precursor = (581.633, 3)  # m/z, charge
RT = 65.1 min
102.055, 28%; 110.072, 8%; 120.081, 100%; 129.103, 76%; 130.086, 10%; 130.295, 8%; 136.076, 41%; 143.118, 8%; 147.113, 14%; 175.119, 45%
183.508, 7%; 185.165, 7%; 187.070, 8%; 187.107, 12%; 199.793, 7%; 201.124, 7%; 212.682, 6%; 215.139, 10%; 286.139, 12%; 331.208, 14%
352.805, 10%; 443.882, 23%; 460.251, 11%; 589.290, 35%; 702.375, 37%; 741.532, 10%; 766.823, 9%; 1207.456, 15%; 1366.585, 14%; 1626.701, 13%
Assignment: ADVIGVEDEIIEEGVR (good)
PTMs: none | Elemental formula: C74H123N19O29 | Monoisotopic mass: 1741.8734 Da | Intensity explained: 31% | Cleavages seen: 7 of 15 | Neutral mass: 1741.877 Da
Matched peaks: y1 at 175.119 | y6 at 702.375 | y5 at 589.290 | immonium E at 102.055 | y3 at 331.208 | b3 at 286.139 | y4 at 460.251 | b2 at 187.070

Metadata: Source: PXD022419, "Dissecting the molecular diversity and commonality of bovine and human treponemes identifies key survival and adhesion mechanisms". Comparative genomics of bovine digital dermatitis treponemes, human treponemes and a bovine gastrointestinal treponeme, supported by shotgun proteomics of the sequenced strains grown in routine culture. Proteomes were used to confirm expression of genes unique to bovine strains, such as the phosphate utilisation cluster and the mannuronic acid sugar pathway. Recorded for this sample: material: cell pellet. Proteolytic enzyme: trypsin. MS used: Q Exactive.